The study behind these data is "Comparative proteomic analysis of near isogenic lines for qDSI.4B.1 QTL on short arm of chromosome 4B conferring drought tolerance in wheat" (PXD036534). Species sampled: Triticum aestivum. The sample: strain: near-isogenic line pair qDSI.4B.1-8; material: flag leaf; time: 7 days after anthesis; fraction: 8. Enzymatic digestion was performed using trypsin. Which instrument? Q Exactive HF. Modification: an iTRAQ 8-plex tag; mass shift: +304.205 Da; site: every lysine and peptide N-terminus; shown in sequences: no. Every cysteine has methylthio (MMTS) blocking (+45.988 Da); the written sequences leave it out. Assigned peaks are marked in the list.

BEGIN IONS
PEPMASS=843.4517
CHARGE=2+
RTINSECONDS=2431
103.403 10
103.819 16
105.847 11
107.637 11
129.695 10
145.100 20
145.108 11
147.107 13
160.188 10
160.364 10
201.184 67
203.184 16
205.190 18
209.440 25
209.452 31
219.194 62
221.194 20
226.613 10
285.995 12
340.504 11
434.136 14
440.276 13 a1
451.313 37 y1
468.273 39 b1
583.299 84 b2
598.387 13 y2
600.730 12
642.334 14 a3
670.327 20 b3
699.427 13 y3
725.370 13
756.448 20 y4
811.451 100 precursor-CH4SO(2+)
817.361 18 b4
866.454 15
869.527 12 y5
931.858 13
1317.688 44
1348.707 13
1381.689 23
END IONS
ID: YDSM[Oxidation]LGTFK, probability 99%
Formula: C62[13C]14H120N16[15N]2O22S
Calculated monoisotopic mass: 1684.8956 Da
Precursor mass error: -4.0 ppm
Explained intensity: 41%
Residues whose order the peaks leave open: none